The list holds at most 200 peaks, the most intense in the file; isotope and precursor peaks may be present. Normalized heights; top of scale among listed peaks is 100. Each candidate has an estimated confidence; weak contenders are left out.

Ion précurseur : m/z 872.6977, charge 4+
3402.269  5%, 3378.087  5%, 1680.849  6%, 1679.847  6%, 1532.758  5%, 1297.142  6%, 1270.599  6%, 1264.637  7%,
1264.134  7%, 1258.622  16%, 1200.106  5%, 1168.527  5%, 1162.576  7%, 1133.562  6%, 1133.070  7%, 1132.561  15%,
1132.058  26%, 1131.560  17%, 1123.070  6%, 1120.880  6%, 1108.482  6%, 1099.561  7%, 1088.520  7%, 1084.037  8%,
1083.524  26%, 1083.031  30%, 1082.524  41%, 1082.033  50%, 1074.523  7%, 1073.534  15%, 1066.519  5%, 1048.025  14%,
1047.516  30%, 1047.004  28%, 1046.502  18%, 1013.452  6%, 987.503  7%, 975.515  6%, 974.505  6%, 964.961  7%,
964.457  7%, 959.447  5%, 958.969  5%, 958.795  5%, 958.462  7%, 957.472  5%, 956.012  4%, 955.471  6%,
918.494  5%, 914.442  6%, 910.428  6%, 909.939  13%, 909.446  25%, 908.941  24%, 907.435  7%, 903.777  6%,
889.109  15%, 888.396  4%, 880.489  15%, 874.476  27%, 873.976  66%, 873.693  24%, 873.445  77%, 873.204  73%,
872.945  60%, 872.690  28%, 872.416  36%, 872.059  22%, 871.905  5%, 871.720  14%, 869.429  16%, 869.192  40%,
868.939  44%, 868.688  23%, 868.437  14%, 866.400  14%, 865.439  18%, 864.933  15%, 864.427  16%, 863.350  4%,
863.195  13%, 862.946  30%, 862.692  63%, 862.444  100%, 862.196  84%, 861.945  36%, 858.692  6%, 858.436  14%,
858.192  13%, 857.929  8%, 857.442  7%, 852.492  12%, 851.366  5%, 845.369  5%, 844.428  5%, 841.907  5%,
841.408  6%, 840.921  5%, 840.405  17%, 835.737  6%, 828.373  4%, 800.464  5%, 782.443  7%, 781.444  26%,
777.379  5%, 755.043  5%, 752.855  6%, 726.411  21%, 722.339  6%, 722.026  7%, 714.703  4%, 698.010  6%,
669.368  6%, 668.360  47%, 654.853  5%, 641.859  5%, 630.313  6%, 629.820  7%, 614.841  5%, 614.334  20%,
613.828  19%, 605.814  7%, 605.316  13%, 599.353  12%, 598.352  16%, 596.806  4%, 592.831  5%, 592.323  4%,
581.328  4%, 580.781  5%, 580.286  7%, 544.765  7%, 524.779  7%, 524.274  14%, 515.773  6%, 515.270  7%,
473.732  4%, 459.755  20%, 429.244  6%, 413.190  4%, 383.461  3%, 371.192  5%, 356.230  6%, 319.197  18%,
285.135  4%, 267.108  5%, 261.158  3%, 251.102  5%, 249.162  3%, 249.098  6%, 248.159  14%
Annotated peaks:
248.159 → y2+
249.162 → y2+ isotope
319.197 → y3+
356.230 → b3+
371.192 → internal QEL
413.190 → internal FQH
459.755 → y8++
515.270 → b13+++
524.274 → y9++
524.779 → y9++ isotope
581.328 → y5+
598.352 → b5+
599.353 → b5+ isotope
605.316 → b10-NH3++
605.814 → b10-NH3++ isotope
613.828 → b10++
614.334 → b10++ isotope
614.841 → b10++ 2nd isotope
629.820 → y11-NH3++
654.853 → b11-NH3++
668.360 → y6+
669.368 → y6+ isotope
698.010 → y17+++
726.411 → b6+
781.444 → y7+
782.443 → y7+ isotope
840.405 → y14++
857.442 → b21+++
864.427 → y22+++
868.437 → precursor-NH3++++
868.688 → precursor-NH3++++ isotope
868.939 → precursor-NH3++++ 2nd isotope
869.192 → precursor-NH3++++ 3rd isotope
872.690 → precursor++++
872.945 → precursor++++ isotope
873.204 → precursor++++ 2nd isotope
880.489 → b7-NH3+
908.941 → y15++
909.446 → y15++ isotope
918.494 → y8+
964.457 → y16-NH3++
964.961 → y16-NH3++ isotope
1046.502 → y17++
1047.004 → y17++ isotope
1073.534 → y18-NH3++
1082.033 → y18++
1123.070 → y19-NH3++
1131.560 → y19++
1132.058 → y19++ isotope
1132.561 → y19++ 2nd isotope
1133.070 → y19++ 3rd isotope
1162.576 → y10+
1258.622 → y11-NH3+
1532.758 → y13+
1679.847 → y14+
1680.849 → y14+ isotope
Potential peptides: {"KVQELQK(carb)SNQVAFQHFQELDEHISYVATK": 0.80, "(carb)-KVQELQKSNQVAFQHFQELDEHISYVATK": 0.15}
Protein: Exocyst complex component 5 (EXOC5, O00471); Protein positions: 81-109; Neutral mass: 3486.762 Da

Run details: Species of origin: Homo sapiens. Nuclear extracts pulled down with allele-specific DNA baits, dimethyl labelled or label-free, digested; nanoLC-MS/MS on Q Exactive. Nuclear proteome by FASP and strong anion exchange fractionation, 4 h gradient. Sample conditions: strain: LoVo. Protein cleavage by trypsin. The experiment used HCD for fragmentation.